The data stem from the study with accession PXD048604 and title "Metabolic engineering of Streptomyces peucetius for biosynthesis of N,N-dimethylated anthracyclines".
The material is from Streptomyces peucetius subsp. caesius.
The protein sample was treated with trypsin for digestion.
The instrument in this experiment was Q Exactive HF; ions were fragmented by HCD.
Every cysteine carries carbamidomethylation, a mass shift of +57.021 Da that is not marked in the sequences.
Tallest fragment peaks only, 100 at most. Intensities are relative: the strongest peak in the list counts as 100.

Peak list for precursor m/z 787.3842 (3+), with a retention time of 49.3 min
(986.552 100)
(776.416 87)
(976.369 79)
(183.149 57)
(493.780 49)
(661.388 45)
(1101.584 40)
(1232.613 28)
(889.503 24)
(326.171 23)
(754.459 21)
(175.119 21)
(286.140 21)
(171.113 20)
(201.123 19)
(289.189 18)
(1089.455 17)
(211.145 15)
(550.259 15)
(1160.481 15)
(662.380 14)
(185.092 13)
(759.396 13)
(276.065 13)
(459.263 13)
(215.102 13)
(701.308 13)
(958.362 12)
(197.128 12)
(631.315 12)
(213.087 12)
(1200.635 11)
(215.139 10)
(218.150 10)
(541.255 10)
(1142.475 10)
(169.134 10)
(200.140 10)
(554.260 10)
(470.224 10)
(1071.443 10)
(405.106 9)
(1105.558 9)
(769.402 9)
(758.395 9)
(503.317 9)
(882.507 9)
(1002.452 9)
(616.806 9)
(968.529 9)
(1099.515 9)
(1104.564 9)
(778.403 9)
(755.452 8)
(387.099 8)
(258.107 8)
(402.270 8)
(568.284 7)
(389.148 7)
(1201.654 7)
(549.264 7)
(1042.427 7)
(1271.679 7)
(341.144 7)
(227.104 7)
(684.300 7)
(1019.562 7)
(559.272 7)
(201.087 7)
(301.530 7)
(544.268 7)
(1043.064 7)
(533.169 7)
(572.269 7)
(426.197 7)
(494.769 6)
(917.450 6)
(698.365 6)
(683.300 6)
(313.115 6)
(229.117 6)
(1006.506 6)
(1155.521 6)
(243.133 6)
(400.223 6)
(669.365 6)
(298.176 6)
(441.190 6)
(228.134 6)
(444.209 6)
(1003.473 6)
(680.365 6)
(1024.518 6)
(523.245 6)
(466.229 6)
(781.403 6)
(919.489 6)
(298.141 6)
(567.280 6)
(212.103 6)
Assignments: y2+ +AK = 218.150, y3+ +A = 289.189, y4+ +L = 402.270, y5+ +T = 503.317, y7+ +GT = 661.388, y8+ +D = 776.416, y9+ +I = 889.503, y10+ +P = 986.552, y10++ = 493.780, y11+ +D = 1101.584, y13+ +AV = 1271.679, b2+ +IG = 171.113, b3+ +D = 286.140, b5+ +GT = 444.209, b7+ +GA = 572.269, b8+ +E = 701.308, b10+ +CD = 976.369, b11+ +I = 1089.455, b12+ +A = 1160.481, y2-H2O+ = 200.140, y2-NH3+ = 201.123, y8-NH3+ = 759.396, b5-H2O+ = 426.197, b7-H2O+ = 554.260, b8-H2O+ = 683.300, b10-H2O+ = 958.362, b11-H2O+ = 1071.443, b12-H2O+ = 1142.475, internal PI-CO = 183.149, internal DP-CO = 185.092, internal TL-H2O = 197.128, internal AE = 201.087, internal PI = 211.145, internal DP = 213.087, internal VD = 215.102, internal TL = 215.139, internal DI = 229.117, internal GAE = 258.107, internal CD = 276.065, internal DPI = 326.171, internal ECD-H2O = 387.099, internal CDI = 389.148, internal ECD = 405.106
Rank 1: IGDGTGAECDIAVDPIDGTTLAAK (confident)
PTMs: only the fixed ones; Precursor error: +4.0 ppm; Cleavages seen: 17 of 23; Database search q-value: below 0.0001